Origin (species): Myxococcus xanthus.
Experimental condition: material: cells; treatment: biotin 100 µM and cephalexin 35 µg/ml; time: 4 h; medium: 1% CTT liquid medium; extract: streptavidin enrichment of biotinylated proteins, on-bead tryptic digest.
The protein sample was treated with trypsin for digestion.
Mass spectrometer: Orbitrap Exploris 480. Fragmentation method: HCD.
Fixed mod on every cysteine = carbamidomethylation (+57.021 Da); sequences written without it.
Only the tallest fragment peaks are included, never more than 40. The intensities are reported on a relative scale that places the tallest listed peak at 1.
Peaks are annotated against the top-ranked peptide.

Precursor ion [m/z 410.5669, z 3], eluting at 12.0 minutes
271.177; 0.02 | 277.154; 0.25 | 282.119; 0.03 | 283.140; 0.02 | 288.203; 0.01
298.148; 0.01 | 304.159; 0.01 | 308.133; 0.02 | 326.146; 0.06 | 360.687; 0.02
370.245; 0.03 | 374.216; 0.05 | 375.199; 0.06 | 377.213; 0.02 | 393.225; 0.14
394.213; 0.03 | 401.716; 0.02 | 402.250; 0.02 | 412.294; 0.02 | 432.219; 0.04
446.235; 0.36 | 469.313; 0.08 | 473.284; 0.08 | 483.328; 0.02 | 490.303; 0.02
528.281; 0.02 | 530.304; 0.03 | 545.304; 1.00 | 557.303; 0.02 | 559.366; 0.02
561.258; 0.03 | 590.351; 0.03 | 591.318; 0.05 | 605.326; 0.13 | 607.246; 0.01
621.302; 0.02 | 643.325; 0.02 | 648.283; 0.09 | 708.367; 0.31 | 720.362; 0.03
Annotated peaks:
* 304.159 = y2
* 370.245 = b4
* 432.219 = y3
* 469.313 = b5
* 528.281 = b10++
* 561.258 = y4
* 648.283 = y5
Rank 1: KAVAVLSEQER
Confidence: fairly high
PTMs: none
Calculated mass: 1228.6776 Da
Mass error: +1.1 ppm
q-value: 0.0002
Stretches of unproven order: K1-A4